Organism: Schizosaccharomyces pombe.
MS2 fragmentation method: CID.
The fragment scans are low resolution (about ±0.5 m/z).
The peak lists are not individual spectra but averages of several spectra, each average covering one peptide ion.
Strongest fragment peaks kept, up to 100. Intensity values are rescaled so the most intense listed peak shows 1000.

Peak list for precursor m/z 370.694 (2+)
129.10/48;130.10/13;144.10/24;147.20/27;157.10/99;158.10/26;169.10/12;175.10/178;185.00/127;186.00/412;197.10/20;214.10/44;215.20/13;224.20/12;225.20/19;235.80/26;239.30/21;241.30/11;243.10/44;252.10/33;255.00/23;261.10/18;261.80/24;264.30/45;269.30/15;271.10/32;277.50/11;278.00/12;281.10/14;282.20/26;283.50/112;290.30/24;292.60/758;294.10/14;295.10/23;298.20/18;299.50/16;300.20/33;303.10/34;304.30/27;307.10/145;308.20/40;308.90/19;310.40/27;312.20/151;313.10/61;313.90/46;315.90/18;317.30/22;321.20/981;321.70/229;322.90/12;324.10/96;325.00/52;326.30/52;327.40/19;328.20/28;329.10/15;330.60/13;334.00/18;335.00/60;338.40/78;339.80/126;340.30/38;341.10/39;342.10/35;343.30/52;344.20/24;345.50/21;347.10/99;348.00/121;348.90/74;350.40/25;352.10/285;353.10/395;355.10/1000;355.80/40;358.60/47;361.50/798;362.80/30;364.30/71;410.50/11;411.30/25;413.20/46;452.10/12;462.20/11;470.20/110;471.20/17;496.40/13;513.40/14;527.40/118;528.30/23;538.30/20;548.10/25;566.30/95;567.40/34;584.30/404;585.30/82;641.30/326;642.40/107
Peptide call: VGGGGTHR, high
Formula: C29H49N13O10
Calculated monoisotopic mass: 739.3725 Da
Bond coverage: 7 of 7
Stretches of unproven order: none
Fragment ions: y1 at 175.10; y2 at 312.20; y3 at 413.20; y4 at 470.20; y5 at 527.40; y6 at 584.30; y6 2+ at 292.60; y7 at 641.30; y7 2+ at 321.20; b2 at 157.10; b3 at 214.10; b4 at 271.10; b5 at 328.20; b7 at 566.30; b6-H2O at 411.30; a2 at 129.10; a3 at 186.00; precursor-H2O 2+ at 361.50; y4 iso1 at 471.20; y5 iso1 at 528.30; b7 iso1 at 567.40; y6 iso1 at 585.30; y7 iso1 at 642.40